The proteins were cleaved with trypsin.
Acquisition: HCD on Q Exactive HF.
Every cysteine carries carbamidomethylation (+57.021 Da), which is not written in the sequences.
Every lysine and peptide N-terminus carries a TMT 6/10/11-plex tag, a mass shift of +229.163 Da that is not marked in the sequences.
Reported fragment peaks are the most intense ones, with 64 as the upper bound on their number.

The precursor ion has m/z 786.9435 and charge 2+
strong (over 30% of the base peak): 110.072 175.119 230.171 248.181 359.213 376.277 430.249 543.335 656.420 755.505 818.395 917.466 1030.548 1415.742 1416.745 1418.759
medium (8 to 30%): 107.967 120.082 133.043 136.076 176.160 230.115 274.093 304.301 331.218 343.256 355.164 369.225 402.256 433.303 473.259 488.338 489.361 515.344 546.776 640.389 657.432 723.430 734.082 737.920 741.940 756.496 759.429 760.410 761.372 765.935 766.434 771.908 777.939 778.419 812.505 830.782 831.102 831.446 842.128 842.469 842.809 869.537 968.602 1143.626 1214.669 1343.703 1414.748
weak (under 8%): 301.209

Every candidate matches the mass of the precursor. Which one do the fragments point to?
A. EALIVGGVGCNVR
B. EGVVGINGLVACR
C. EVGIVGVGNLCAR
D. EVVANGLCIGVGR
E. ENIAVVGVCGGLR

It is A, EALIVGGVGCNVR. The matched b and y ions number 14 for A, 3 for B, 4 for C, 5 for D and 4 for E.

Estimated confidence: 99%
Labelled peaks:
| m/z | ion |
|---|---|
| 230.171 | cleaved tag |
| 543.335 | b3 |
| 656.420 | b4 |
| 359.213 | b1 |
| 175.119 | y1 |
| 818.395 | y8 |
| 917.466 | y9 |
| 430.249 | b2 |
| 1030.548 | y10 |
| 1214.669 | y12 |
| 1143.626 | y11 |
| 778.419 | precursor-NH3++ |
| 331.218 | a1 |
| 869.537 | b7 |
| 777.939 | precursor-H2O++ |
| 402.256 | a2 |
| 968.602 | b8 |
| 133.043 | imm(C(cam)) |
| 515.344 | a3 |
| 812.505 | b6 |
| 761.372 | y7 |